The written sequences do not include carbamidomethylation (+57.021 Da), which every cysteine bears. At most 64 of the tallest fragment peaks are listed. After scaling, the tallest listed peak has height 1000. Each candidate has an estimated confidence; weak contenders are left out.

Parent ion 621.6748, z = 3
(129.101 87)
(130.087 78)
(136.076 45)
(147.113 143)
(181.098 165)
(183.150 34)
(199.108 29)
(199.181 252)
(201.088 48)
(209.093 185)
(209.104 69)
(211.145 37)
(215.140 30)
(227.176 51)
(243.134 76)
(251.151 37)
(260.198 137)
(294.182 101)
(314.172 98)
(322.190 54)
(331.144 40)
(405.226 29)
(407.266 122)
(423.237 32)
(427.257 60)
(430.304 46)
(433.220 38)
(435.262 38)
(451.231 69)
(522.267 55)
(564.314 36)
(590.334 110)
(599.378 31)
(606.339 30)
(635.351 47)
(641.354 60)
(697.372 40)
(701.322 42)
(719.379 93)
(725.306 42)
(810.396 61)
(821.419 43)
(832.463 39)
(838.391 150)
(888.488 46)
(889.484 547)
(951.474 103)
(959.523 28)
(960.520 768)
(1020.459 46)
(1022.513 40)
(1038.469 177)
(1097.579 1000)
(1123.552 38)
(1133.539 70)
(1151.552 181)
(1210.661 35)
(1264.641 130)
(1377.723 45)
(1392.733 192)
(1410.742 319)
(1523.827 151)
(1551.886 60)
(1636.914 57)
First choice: EPLIEAIHAGLECGIIK
Probability: 0.99
Modified residues: only the fixed ones
Precursor mass error: +2.9 ppm
Matched intensity: 70%
Backbone bonds with an ion: 14 of 16
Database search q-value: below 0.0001
Precursor neutral mass: 1862.003 Da
Order not shown by the fragments: E1-P2, G14-I15
What each peak is:
(129.101 87) <?>
(130.087 78) <y1-NH3>
(136.076 45) <?>
(147.113 143) <y1>
(181.098 165) <?>
(183.150 34) <int PL-CO>
(199.108 29) <a2>
(199.181 252) <int LI-CO>
(201.088 48) <int EA>
(209.093 185) <b2-H2O>
(209.104 69) <int HA>
(211.145 37) <int PL>
(215.140 30) <int IE-CO>
(227.176 51) <int LI>
(243.134 76) <int IE>
(251.151 37) <int IH>
(260.198 137) <y2>
(294.182 101) <?>
(314.172 98) <int IEA>
(322.190 54) <int AIH>
(331.144 40) <int CGI>
(405.226 29) <?>
(407.266 122) <?>
(423.237 32) <?>
(427.257 60) <int LIEA>
(430.304 46) <y4>
(433.220 38) <?>
(435.262 38) <b4-H2O>
(451.231 69) <int EAIH>
(522.267 55) <?>
(564.314 36) <?>
(590.334 110) <y5>
(599.378 31) <?>
(606.339 30) <?>
(635.351 47) <?>
(641.354 60) <y12++>
(697.372 40) <?>
(701.322 42) <?>
(719.379 93) <y6>
(725.306 42) <?>
(810.396 61) <?>
(821.419 43) <?>
(832.463 39) <y7>
(838.391 150) <?>
(888.488 46) <?>
(889.484 547) <y8>
(951.474 103) <?>
(959.523 28) <?>
(960.520 768) <y9>
(1020.459 46) <?>
(1022.513 40) <?>
(1038.469 177) <?>
(1097.579 1000) <y10>
(1123.552 38) <?>
(1133.539 70) <?>
(1151.552 181) <?>
(1210.661 35) <y11>
(1264.641 130) <?>
(1377.723 45) <?>
(1392.733 192) <y13-H2O>
(1410.742 319) <y13>
(1523.827 151) <y14>
(1551.886 60) <?>
(1636.914 57) <y15>

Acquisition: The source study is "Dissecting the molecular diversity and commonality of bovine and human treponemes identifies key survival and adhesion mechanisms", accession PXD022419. Conditions of this sample: organism: Treponema phagedenis; material: cell pellet. The protease used was trypsin. Run on Q Exactive.